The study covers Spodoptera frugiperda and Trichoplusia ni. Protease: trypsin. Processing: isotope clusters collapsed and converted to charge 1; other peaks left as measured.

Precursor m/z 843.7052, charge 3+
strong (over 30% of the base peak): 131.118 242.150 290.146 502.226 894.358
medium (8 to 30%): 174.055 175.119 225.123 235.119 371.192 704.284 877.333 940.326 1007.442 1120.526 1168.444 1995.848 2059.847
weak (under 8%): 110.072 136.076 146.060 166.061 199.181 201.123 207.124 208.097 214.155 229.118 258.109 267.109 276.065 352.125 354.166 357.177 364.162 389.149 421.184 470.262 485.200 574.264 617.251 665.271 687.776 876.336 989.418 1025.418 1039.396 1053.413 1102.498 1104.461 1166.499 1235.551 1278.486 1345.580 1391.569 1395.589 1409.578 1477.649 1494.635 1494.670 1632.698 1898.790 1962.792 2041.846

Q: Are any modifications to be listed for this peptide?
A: Yes, this peptide carries oxidation on M10, carbamidomethylation on C11 and oxidation to kynurenine on W15.

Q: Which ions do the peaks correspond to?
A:
ion	m/z
immonium H	110.07
y1	175.12
EV-CO internal	201.12
PH-CO internal	207.12
a2	214.16
b2-NH3	225.12
EV internal	229.12
PH internal	235.12
b2	242.15
QE internal	258.11
HE internal	267.11
C(+57.02)D internal	276.07
y2	290.15
b3-NH3	354.17
QEV internal	357.18
PHE internal	364.16
b3	371.19
C(+57.02)DL internal	389.15
PHEG internal	421.18
b4	470.26
y4-NH3	485.20
y4	502.23
y5	617.25
PHEGPM(+15.99) internal	665.27
y6	704.28
y7-NH3	877.33
y7	894.36
y8	1007.44
y9	1120.53
y10	1235.55
b12-CH4SO	1345.58
b12-H2O	1391.57
y11	1395.59
b12	1409.58
y14-CH4SO	1632.70
y16-CH4SO	1898.79
y16	1962.79
y17-CH4SO	1995.85
y17-H2O	2041.85
y17	2059.85

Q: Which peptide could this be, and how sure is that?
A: LQEVPHEGPM(+15.99)C(+57.02)DLLW(+3.99)SDPDDR [0.90]

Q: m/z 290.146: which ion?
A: m/z 290.146 is due to y2, that is, the last 2 residues (DR), charge 1+.

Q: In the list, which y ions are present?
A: y1, y2, y4, y5, y6, y7, y8, y9, y10, y11, y16 and y17.